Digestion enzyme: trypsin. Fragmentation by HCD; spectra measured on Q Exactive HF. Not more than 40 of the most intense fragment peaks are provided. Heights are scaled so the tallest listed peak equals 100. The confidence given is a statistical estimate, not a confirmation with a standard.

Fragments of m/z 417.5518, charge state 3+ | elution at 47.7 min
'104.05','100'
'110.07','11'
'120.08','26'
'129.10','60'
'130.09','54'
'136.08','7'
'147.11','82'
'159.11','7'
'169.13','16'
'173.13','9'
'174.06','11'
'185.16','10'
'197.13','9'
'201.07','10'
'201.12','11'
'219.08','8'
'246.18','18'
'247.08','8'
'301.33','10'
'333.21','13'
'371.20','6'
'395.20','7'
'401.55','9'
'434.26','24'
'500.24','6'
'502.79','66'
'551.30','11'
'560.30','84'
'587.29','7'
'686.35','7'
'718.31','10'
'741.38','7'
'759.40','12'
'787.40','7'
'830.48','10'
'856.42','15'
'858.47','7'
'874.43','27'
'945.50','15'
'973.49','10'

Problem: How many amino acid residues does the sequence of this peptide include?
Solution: Residue count: 11.

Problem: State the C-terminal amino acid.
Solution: The residue is lysine (K).

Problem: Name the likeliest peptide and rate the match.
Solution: MDLRDSVTSVK (0.99)

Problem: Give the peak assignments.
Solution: 147.11 y1, 246.18 y2, 333.21 y3, 434.26 y4, 502.79 y9^2+, 560.30 y10^2+, 247.08 b2, 718.31 b6, 129.10 y1-18, 130.09 y1-17, 551.30 y10-18^2+, 219.08 a2, 173.13 internal VT-28, 201.12 internal VT, 500.24 internal DLRD, 104.05 immonium M

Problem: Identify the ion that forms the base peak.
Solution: The peak at m/z 104.05 is the ion immonium M, which here means the immonium ion of methionine.

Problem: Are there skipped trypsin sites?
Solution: The peptide has 1, after R4.